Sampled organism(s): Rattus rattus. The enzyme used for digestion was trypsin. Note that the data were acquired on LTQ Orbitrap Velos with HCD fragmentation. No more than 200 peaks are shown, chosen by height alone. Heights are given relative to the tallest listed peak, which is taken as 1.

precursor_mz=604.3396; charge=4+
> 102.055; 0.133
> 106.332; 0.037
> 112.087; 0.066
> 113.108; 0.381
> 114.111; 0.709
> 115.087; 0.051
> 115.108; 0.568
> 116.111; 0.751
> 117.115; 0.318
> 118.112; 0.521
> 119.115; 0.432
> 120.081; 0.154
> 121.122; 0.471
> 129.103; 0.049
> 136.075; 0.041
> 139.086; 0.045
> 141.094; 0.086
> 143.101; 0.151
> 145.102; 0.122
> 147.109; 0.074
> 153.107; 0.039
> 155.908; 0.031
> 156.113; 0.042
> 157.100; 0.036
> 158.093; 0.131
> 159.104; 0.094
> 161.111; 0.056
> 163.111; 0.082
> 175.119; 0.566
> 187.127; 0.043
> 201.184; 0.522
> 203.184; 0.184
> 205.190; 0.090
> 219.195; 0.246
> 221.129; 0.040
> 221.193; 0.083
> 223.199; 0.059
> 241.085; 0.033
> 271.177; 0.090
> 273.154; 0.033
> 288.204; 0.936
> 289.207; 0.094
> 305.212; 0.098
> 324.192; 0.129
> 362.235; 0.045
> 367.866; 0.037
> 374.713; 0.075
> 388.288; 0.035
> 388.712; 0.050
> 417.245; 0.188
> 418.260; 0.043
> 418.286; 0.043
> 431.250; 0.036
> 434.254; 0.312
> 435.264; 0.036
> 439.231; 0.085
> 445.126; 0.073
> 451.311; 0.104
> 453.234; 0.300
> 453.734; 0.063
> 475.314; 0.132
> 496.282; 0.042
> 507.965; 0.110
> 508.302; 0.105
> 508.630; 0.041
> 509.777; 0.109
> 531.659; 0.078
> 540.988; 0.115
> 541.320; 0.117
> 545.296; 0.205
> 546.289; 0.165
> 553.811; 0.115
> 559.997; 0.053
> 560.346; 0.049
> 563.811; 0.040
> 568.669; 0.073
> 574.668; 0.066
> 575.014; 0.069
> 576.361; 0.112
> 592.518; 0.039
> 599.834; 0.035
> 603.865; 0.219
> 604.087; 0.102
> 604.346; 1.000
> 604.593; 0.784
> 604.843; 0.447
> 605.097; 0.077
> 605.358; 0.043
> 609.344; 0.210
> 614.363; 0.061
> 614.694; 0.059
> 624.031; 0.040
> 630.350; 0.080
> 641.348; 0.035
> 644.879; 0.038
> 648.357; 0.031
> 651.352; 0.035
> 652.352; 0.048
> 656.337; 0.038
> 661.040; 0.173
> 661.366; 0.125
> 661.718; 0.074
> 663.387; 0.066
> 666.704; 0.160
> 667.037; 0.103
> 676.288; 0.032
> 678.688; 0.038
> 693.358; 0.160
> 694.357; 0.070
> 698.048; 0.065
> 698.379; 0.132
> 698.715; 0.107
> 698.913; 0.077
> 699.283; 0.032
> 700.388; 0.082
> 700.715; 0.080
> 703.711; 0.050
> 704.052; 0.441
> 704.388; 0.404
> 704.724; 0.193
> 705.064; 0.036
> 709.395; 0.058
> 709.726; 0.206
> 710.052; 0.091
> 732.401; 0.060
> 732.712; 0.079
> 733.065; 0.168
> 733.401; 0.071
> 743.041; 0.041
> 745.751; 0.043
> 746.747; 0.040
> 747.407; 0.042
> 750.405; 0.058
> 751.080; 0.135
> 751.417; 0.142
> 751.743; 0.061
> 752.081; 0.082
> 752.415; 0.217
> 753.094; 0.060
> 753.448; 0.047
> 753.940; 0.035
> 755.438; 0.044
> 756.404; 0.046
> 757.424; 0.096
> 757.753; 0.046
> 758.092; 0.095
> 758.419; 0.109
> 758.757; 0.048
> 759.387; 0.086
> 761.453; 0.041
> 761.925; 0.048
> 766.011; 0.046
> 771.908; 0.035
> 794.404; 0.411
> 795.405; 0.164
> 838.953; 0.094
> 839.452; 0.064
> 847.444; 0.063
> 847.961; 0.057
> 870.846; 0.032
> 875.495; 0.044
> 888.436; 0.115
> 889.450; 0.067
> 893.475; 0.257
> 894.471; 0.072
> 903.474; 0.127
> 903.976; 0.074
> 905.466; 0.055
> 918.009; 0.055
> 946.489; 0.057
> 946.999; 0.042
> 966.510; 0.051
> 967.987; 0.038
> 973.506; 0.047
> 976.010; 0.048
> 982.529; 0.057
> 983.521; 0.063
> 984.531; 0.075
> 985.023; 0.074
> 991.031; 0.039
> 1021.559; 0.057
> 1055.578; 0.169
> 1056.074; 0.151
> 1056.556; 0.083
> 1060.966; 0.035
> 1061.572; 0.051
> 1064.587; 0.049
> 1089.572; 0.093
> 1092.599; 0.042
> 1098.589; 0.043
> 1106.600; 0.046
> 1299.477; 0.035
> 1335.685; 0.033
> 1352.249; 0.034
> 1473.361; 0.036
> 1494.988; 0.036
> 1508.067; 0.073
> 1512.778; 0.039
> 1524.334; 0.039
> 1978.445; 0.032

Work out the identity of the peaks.
precursor++++: 604.346
y2: 288.204
precursor++++ isotope: 604.593
tag reporter: 116.111
tag reporter: 114.111
tag reporter: 115.108
y1: 175.119
tag reporter: 118.112
tag reporter: 121.122
precursor++++ 2nd isotope: 604.843
tag reporter: 119.115
y6: 794.404
tag reporter: 113.108
tag reporter: 117.115
b1: 434.254
b5++: 453.234
y7: 893.475
b13+++: 709.726
b7++: 545.296
y3: 417.245
y14+++: 661.040
b13-NH3++: 1055.578
y4: 546.289
y6 isotope: 795.405
y5: 693.358
b12+++: 666.704
b13-NH3++ isotope: 1056.074
imm(E): 102.055
y1-NH3: 158.093
b3++: 324.192
y14+++ isotope: 661.366
b9+++ isotope: 541.320
b5-NH3: 888.436
b9+++: 540.988
b8+++: 507.965
b6++: 509.777
b8+++ isotope: 508.302
b12+++ isotope: 667.037
cleaved tag: 305.212
y2 isotope: 289.207
b7: 1089.572
b13+++ isotope: 710.052
y2-NH3: 271.177
b4-NH3: 759.387
b3-NH3: 630.350
y9++: 698.913
precursor++++ 3rd isotope: 605.097
y7 isotope: 894.471
y5 isotope: 694.357
b5-NH3 isotope: 889.450
b10+++: 574.668
imm(R-NH3): 112.087
y8++: 663.387
b5++ isotope: 453.734
y14-NH3++: 982.529
b5: 905.466
b4++: 388.712
b14+++: 747.407
b8++: 761.453
b8+++ 2nd isotope: 508.630
b1 isotope: 435.264
precursor-H2O++++: 599.834

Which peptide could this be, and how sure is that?
1. [iTRAQ8plex]-EGREEIAK[iTRAQ8plex]VTFEELR 0.99

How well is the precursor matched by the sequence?
Using the theoretical m/z of 604.3429, one obtains an error of -5.5 ppm.

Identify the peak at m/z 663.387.
m/z 663.387 corresponds to y8++, i.e. the last 8 residues (KVTFEELR), charge 2+.

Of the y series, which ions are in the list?
y1, y2, y3, y4, y5, y6, y7, y8, y9 and y14.